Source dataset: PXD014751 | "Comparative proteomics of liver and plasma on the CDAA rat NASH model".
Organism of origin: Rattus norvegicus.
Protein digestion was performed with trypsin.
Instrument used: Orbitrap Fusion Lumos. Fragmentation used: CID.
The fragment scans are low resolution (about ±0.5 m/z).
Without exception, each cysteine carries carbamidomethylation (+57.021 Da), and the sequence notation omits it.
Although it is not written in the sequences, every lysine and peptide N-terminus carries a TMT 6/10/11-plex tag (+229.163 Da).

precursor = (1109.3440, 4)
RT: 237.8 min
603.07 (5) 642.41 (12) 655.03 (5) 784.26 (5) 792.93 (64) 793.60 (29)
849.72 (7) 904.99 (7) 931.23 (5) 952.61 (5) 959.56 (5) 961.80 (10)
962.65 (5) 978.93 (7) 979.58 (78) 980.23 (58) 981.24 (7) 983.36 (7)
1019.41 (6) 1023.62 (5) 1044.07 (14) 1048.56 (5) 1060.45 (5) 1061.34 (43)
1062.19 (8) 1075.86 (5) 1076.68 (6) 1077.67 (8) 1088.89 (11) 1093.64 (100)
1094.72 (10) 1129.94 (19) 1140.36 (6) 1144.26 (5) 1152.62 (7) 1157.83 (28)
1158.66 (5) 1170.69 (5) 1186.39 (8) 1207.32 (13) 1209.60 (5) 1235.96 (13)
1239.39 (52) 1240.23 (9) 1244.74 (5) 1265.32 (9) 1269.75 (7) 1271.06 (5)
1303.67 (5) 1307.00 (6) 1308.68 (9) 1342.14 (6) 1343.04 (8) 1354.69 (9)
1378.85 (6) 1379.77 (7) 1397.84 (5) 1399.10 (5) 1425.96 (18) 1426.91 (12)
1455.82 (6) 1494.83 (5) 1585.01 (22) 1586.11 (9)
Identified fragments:
| m/z | ion |
|---|---|
| 603.07 | y7 2+ |
| 1585.01 | y11 |
| 792.93 | y11 2+ |
| 931.23 | y13 2+ |
| 979.58 | y14 2+ |
| 1061.34 | y15 2+ |
| 1129.94 | y16 2+ |
| 1186.39 | y17 2+ |
| 1235.96 | y18 2+ |
| 1265.32 | y30 3+ |
| 642.41 | b4 |
| 952.61 | b6 |
| 1152.62 | b8 |
| 1209.60 | b9 |
| 1308.68 | b10 |
| 1379.77 | b11 |
| 1494.83 | b12 |
| 1157.83 | b19 2+ |
| 1239.39 | b20 2+ |
| 1425.96 | b23 2+ |
| 1586.11 | y11 iso1 |
Sequences that fit:
1. ALIDM[+15.9949]YAEGVADLDEIVLHYPYIPPGEKEASLAK, 99%
Modifications: oxidation on M5; Chemical formula: C195[13C]12H324N41[15N]3O60S; Explained intensity: 48%; Bond coverage: 15 of 33; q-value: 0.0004; Protein's organism: Rattus norvegicus; Neutral mass: 4433.347 Da; Order taken from the database: A1-D4, M5-Y6, A7-E8, L13-I16, Y22-I23, P24-E27, K28-K34